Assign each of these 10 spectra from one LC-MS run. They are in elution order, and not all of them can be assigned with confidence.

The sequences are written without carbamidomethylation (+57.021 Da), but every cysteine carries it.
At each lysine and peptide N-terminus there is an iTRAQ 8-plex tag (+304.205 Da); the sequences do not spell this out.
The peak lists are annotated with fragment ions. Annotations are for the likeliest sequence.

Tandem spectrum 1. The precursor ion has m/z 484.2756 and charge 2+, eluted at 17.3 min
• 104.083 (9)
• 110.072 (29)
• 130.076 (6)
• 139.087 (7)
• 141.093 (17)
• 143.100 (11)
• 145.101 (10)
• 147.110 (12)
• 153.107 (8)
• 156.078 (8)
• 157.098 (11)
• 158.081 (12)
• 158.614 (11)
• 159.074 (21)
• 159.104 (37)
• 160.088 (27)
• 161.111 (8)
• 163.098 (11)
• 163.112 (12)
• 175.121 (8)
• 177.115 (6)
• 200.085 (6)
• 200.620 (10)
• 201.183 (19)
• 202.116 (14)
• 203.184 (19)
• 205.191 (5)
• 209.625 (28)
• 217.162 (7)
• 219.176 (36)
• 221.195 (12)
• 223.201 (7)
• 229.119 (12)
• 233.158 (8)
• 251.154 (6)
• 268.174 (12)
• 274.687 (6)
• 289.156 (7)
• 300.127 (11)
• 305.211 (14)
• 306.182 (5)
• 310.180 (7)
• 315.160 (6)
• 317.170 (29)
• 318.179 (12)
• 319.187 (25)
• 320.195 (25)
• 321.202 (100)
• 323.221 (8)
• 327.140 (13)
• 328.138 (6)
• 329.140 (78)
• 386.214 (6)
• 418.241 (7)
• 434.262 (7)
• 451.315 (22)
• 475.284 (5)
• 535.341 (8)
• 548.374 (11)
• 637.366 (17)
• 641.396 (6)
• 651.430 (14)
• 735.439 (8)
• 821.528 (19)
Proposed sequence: unidentified

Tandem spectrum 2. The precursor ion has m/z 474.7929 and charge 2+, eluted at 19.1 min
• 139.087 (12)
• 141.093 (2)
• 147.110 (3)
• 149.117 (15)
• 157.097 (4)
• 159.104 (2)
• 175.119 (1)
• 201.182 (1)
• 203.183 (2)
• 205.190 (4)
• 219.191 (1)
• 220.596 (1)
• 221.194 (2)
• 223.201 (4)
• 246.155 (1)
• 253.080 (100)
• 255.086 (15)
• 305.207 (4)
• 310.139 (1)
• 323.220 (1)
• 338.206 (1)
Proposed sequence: unknown

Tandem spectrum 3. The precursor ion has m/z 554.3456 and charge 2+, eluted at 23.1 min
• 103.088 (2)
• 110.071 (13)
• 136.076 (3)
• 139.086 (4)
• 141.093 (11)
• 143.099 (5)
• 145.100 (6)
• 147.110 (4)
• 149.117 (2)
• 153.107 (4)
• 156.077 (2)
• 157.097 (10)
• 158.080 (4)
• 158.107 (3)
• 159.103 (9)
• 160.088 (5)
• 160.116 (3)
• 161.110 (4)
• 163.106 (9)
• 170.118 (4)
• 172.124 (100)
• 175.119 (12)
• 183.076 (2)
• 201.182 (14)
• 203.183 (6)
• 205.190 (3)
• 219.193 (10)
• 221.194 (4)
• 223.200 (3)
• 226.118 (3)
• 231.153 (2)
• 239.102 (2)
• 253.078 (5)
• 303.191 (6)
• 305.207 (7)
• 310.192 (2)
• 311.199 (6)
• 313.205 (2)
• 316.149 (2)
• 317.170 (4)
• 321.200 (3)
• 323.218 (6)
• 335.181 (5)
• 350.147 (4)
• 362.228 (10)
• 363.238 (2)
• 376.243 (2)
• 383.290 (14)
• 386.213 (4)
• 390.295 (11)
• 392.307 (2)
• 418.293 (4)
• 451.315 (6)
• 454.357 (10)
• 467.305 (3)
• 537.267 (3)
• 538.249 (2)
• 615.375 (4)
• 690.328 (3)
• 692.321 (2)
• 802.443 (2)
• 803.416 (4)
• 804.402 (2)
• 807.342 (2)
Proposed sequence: unassigned

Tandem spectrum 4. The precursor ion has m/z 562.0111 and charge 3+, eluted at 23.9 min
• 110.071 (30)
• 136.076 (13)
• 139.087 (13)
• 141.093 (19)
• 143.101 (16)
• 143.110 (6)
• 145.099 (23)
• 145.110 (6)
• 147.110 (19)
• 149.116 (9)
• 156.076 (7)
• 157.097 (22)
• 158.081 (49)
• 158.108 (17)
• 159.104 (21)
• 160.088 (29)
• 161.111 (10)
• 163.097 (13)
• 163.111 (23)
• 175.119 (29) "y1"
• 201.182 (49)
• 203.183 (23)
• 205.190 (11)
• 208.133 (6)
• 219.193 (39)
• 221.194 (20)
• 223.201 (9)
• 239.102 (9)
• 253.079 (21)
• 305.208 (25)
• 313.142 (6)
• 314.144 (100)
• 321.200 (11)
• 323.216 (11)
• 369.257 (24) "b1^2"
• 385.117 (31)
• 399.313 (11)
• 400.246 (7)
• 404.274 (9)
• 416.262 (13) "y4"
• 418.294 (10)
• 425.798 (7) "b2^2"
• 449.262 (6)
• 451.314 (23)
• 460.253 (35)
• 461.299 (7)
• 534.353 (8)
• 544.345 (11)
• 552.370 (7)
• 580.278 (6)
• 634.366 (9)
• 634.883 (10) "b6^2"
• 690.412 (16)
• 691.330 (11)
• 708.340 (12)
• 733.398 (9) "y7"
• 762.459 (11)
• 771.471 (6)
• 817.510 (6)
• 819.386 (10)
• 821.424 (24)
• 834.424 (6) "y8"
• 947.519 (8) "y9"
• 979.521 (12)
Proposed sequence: KITTTDVAAR (0.60) or none of these (0.40)

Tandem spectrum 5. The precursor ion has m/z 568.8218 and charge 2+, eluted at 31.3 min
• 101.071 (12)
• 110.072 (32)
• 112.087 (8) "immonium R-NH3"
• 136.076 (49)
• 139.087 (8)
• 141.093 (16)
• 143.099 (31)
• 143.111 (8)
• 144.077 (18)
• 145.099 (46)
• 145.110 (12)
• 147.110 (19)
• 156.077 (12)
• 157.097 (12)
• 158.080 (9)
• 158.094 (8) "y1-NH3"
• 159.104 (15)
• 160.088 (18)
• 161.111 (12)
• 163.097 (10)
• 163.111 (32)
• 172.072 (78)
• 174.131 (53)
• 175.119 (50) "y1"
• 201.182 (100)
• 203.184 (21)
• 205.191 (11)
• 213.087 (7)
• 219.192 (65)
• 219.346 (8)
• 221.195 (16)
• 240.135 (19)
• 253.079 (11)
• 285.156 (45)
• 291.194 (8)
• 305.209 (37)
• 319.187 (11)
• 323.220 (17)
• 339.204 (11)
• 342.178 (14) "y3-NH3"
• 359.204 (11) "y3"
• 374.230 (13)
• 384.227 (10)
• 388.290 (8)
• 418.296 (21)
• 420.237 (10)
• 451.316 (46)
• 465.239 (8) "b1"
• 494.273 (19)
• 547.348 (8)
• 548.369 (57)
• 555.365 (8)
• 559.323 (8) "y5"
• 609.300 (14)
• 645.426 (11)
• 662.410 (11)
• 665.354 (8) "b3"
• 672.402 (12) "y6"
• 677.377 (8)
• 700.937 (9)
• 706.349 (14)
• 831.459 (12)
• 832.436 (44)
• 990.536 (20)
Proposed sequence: CLSLPSR (0.65) or none of these (0.35)

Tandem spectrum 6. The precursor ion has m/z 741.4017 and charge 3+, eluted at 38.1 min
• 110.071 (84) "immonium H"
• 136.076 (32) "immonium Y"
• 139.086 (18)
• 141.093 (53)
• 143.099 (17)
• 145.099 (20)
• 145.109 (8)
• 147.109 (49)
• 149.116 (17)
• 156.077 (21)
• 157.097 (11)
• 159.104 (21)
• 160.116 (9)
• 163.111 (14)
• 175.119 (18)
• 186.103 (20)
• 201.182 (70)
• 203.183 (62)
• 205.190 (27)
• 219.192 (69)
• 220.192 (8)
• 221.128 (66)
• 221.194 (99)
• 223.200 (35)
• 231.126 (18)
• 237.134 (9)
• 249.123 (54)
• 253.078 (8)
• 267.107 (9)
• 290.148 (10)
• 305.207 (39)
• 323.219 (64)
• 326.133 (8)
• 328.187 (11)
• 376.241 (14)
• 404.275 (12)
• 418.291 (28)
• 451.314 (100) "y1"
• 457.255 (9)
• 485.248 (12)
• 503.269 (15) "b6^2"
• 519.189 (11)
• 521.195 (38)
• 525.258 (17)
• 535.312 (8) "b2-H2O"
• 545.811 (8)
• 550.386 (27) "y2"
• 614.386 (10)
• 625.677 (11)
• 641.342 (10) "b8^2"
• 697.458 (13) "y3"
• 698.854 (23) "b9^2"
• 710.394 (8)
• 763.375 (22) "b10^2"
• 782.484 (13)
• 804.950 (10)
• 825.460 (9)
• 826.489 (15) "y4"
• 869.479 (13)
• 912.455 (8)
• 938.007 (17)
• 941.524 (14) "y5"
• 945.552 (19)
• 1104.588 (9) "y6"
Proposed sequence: TFVHESIYDEFVK (0.95)
Modifications: only the fixed ones | Elemental formula: C90[13C]14H156N22[15N]2O29 | Bonds covered: 7 of 12 | From protein: Retinal dehydrogenase 1 (C7M84_018792, A0A423SGM7)

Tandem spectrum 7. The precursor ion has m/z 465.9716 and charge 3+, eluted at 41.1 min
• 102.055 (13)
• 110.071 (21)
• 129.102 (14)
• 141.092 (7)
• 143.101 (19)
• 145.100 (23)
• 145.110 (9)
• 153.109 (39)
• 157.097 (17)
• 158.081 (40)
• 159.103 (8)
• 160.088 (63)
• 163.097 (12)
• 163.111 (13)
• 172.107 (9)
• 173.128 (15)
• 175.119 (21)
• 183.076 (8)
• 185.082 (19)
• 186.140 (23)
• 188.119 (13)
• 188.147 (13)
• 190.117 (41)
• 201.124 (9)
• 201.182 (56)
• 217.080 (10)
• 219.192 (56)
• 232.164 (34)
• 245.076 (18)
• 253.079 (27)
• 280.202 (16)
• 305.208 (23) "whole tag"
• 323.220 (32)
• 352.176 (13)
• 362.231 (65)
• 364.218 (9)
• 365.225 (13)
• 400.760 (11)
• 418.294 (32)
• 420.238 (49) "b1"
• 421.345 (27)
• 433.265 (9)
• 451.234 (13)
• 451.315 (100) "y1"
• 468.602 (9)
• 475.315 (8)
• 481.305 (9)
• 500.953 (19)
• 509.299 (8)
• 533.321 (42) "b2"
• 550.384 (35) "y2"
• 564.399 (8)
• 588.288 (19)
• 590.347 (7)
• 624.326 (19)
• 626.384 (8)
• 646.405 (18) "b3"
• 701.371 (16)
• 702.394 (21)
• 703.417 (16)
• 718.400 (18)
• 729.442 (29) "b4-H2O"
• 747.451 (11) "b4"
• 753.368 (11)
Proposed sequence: DLLTVVK (0.90)
Modifications: only the fixed ones | Elemental formula: C50[13C]14H114N14[15N]2O17 | Bonds covered: 6 of 6

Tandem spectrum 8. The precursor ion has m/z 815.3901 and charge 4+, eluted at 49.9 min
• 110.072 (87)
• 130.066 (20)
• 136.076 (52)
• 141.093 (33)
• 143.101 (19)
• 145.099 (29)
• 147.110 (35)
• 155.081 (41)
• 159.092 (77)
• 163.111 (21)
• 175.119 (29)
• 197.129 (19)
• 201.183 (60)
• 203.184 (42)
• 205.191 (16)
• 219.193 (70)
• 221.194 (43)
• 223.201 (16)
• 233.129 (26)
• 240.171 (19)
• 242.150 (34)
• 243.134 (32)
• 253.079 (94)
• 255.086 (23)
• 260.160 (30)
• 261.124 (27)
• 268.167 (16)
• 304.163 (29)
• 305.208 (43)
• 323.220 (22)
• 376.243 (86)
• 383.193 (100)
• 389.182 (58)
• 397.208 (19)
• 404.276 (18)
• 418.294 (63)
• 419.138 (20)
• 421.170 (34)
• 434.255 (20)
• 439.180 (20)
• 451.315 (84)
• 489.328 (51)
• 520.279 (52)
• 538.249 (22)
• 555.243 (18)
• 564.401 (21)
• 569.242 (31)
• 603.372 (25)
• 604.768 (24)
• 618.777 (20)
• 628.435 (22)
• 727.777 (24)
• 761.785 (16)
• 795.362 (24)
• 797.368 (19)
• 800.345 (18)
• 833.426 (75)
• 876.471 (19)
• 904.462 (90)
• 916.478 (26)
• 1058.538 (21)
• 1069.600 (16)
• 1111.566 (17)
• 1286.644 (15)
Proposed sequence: none found

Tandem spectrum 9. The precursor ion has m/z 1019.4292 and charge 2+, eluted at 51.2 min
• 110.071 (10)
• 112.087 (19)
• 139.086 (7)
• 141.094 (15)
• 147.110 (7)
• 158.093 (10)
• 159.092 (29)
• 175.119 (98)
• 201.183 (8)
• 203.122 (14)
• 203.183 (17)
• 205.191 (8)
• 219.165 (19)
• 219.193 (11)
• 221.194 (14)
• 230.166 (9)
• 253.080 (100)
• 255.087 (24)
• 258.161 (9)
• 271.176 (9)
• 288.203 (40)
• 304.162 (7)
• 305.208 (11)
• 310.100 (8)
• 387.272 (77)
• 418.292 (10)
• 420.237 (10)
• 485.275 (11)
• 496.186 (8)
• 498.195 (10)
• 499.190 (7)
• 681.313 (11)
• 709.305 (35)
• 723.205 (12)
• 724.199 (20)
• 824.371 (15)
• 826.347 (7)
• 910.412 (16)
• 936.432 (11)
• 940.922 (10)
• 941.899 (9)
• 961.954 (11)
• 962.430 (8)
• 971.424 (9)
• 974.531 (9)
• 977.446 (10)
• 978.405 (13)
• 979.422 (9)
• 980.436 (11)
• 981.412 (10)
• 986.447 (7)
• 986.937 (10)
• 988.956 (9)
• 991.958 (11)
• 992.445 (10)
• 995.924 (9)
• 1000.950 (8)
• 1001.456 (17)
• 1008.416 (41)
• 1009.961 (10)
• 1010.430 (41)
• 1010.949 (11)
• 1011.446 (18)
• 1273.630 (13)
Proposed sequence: none found

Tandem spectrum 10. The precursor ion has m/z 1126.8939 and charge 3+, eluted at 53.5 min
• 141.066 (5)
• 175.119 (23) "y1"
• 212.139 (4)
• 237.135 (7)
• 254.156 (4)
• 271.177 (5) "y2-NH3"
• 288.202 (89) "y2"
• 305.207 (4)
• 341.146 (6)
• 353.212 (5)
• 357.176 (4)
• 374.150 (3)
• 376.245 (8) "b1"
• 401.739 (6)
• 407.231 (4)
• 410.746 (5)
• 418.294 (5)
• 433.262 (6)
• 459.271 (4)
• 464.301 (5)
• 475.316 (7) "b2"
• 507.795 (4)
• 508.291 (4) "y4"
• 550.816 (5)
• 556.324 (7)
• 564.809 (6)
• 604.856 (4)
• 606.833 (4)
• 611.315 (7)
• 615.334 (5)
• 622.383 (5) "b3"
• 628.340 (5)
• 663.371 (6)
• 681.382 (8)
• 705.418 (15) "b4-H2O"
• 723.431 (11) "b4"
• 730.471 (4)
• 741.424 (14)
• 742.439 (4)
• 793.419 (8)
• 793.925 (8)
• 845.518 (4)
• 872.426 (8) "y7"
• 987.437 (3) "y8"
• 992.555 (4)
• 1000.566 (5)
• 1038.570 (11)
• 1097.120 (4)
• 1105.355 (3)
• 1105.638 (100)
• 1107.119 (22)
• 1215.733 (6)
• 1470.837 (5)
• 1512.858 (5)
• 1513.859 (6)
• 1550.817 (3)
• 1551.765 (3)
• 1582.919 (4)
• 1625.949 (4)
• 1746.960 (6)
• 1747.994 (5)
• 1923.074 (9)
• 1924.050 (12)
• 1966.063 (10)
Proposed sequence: AVFTPPPPPPLYCSGTYELDSNYGYIR (0.90)
Modifications: only the fixed ones | Elemental formula: C150[13C]7H228N35[15N]O45S | Bonds covered: 9 of 26 | From protein: Putative cubilin-like (C7M84_017099, A0A3R7PZX7)

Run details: Source organism: Penaeus vannamei. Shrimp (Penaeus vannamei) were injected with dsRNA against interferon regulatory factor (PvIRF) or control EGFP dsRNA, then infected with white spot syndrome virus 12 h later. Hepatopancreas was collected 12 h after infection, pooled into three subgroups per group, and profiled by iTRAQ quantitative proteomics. The sample: material: hepatopancreas; treatment: white spot syndrome virus infection; time: 12 h post infection. Digest: trypsin. These spectra were measured on Q Exactive HF.